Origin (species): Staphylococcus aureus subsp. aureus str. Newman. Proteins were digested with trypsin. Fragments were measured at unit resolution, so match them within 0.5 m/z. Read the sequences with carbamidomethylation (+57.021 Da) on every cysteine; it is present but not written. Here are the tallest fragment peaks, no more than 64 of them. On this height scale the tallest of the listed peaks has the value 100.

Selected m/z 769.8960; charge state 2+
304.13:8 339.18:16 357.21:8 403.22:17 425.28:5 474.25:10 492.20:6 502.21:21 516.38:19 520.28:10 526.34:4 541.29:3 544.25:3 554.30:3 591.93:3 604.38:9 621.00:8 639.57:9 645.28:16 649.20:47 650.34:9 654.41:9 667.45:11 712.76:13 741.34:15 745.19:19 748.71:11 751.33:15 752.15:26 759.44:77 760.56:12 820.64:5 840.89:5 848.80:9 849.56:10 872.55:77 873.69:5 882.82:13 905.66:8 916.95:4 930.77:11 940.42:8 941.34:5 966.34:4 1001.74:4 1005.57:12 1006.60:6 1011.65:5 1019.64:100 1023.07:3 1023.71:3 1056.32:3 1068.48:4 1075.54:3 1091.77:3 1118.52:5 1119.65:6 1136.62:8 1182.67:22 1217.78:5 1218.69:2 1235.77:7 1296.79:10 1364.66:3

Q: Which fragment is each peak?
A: y(2) 304.13, y(3) 403.22, y(4) 516.38, y(5) 645.28, y(6) 759.44, y(7) 872.55, y(8) 1019.64, y(9) 1182.67, y(9)^2+ 591.93, y(10) 1296.79, y(10)^2+ 649.20, b(3) 357.21, b(4) 520.28, b(5) 667.45, b(9) 1136.62, b(10) 1235.77, b(11) 1364.66, y(8)-H2O 1001.74, b(3)-H2O 339.18, b(4)-H2O 502.21, b(8)-H2O 1005.57, b(9)-H2O 1118.52, b(9)-NH3 1119.65, b(10)-H2O 1217.78, y(6) isotope 760.56, y(7) isotope 873.69

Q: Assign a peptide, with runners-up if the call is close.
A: {"ELNYFINELVER": "very strong, 99%"}

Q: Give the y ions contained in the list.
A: y2, y3, y4, y5, y6, y7, y8, y9 and y10.